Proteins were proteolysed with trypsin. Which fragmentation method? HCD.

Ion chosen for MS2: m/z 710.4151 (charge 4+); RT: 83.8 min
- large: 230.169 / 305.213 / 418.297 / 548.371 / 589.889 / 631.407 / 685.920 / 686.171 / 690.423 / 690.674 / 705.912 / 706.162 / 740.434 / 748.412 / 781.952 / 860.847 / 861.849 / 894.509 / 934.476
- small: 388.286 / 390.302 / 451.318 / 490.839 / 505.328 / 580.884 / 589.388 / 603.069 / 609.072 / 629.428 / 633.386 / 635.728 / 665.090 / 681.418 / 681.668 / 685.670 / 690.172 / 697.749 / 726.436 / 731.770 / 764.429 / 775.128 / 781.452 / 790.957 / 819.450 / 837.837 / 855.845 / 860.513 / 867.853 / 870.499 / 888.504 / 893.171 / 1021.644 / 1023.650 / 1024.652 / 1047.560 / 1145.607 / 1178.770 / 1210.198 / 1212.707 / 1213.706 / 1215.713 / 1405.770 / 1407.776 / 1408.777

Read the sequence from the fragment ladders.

A precursor at m/z 710.4151 with charge 4+ means a neutral mass of 2837.631 Da.

y-ion ladder, read starting at the C-terminus, from H2O plus a proton (19.018):
y1 451.318: +432.300 = K(+304.21)
y2 548.371: +97.053 = P
y 1178.770: +630.399 = an unresolved gap
Gap from the last y ion to MH+: 1659.87 = an unresolved gap

The b series is read from the N-terminus and starts from a proton (1.007):
b1 418.297: +417.290 = L/I with the terminal +304.21
b2 505.328: +87.031 = S
b3 633.386: +128.058 = Q
b4 748.412: +115.026 = D
b5 819.450: +71.038 = A
b6 934.476: +115.026 = D
b7 1047.560: +113.084 = L/I

b 1047.560 plus y 1178.770 differs from the neutral mass plus two protons by 613.32 = an unresolved gap

Together the steps give (+304.21)-LSQDADL[613.32][630.399]PK(+304.21), with each open stretch written as its mass. L is written for L/I.

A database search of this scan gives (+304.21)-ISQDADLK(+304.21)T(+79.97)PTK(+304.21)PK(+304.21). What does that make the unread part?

K(+304.21)T(+79.97) accounts for the 613.32 gap (calc. 613.316).
PTK(+304.21) accounts for the 630.399 gap (calc. 630.403).
Calculated mass 2837.641 Da; observed 2837.631 Da.

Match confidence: very high, 99%
Marked peaks: 305.213 = tag ion | 390.302 = a1 | 418.297 = b1 | 451.318 = y1 | 490.839 = y3(2+) | 505.328 = b2 | 548.371 = y2 | 580.884 = y5-H2O(2+) | 589.889 = y5(2+) | 631.407 = y6-H3PO4(2+) | 633.386 = b3 | 635.728 = y8(3+) | 685.920 = p-H3PO4(4+) | 686.171 = p-H3PO4(4+) 13C | 697.749 = y10(3+) | 705.912 = p-H2O(4+) | 706.162 = p-NH3(4+) | 740.434 = b8(2+) | 748.412 = b4 | 764.429 = b12(3+) | 781.952 = b9-H3PO4(2+) | 819.450 = b5 | 934.476 = b6 | 1047.560 = b7 | 1178.770 = y5